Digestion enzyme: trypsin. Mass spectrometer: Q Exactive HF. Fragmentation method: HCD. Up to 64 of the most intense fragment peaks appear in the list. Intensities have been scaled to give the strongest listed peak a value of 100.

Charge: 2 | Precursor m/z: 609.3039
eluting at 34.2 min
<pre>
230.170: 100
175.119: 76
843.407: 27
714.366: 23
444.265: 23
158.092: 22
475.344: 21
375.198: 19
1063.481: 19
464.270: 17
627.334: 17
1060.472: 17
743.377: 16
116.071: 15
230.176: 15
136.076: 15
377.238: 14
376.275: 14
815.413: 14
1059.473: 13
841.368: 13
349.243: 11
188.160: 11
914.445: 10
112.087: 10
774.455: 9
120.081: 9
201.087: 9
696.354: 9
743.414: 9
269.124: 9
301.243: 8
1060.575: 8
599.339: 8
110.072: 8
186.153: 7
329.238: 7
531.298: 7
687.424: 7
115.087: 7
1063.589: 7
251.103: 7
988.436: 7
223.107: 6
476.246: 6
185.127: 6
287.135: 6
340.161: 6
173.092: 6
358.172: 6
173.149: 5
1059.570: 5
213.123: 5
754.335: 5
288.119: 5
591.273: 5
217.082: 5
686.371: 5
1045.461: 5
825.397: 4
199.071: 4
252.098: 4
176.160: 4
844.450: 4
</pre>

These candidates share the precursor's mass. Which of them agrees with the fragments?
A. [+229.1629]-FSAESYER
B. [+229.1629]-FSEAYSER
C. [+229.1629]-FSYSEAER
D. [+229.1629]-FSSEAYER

[+229.1629]-FSYSEAER, choice C. b and y ions matched to peaks: 6 for A, 6 for B, 11 for C and 6 for D.

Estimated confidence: 0.99
Assigned peaks: 230.17 whole tag, 175.12 y1+, 843.41 b5+, 714.37 b4+, 158.09 y1-NH3+, 375.20 y3+, 464.27 b2+, 627.33 b3+, 136.08 immonium Y, 377.24 b1+, 815.41 a5+, 841.37 y7+, 349.24 a1+, 914.45 b6+, 112.09 immonium R-NH3, 120.08 immonium F, 696.35 b4-H2O+, 599.34 a3+, 287.14 y2-NH3+, 358.17 y3-NH3+, 754.34 y6+, 288.12 internal-SEA, 591.27 y5+, 686.37 a4+, 825.40 b5-H2O+